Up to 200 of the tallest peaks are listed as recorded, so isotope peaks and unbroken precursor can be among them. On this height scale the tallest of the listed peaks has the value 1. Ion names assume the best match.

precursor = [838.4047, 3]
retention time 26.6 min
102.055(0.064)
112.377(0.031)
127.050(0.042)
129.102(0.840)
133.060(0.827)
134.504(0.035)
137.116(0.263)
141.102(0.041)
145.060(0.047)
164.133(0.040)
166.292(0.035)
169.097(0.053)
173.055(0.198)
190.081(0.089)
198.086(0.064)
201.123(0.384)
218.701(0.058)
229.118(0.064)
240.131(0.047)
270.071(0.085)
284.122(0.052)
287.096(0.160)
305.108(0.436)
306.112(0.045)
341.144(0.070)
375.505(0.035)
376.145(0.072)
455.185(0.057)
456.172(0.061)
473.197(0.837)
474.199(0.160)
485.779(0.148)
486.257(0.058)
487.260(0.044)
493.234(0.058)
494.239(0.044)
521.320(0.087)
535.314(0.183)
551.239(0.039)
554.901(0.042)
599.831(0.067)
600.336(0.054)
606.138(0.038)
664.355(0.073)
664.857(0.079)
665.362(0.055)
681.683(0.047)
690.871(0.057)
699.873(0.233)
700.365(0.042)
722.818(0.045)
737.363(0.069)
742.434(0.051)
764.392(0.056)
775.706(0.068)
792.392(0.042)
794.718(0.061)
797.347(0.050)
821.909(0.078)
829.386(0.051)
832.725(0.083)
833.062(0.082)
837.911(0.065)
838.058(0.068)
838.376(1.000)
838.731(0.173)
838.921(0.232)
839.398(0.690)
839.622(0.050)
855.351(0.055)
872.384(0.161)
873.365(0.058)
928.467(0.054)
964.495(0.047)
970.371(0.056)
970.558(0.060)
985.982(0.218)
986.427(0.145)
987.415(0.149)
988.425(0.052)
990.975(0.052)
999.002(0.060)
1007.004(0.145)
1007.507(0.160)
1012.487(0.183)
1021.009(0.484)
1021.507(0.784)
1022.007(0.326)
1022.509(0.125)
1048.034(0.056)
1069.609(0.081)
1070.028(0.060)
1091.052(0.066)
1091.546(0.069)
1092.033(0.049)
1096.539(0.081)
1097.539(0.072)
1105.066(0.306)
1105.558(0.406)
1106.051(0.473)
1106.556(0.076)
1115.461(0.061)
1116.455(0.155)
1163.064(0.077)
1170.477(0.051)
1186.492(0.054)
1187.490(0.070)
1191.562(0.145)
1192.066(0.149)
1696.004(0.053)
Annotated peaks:
102.06 → imm(E)
133.06 → y1
141.10 → int. AP-CO
169.10 → int. AP
173.06 → y2-NH3
190.08 → y2
201.12 → a2
229.12 → b2
240.13 → int. APA
284.12 → int. DAP
287.10 → y3-H2O
305.11 → y3
306.11 → y3 iso1
341.14 → int. PAN(+0.98)G
376.15 → y4
456.17 → y5-NH3
473.20 → y5
474.20 → y5 iso1
485.78 → b8++
486.26 → b4
535.31 → b9++
599.83 → b10++
600.34 → b10++ iso1
664.36 → b11++
664.86 → b11++ iso1
665.36 → b11++ iso2
690.87 → b12-H2O++
699.87 → b12++
742.43 → b6
764.39 → b13++
797.35 → y8-H2O
832.73 → precursor-NH3+++
833.06 → precursor-NH3+++ iso1
855.35 → y9-NH3
872.38 → y9
970.56 → b8
986.43 → y10
1012.49 → b18-NH3++
1021.01 → b18++
1021.51 → b18++ iso1
1022.01 → b18++ iso2
1022.51 → b18++ iso3
1069.61 → b9
1096.54 → b20-NH3++
1105.07 → b20++
1105.56 → b20++ iso1
1106.05 → b20++ iso2
1106.56 → b20++ iso3
1115.46 → y11
1186.49 → y12
1187.49 → y12 iso1
Match: DLKEKKEVVEEAENGRDAPAN(+0.98)GN - firm, 98%
Modifications: deamidation on N21 | Theoretical neutral mass: 2512.2041 Da | Intensity explained: 57% | Backbone bonds with an ion: 15 of 22 | From protein: Prothymosin alpha (PTMA, P06454) | Residues: 16-38 | Protein's organism: Homo sapiens

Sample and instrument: Taxonomy: Homo sapiens. Precursor fragmentation: HCD.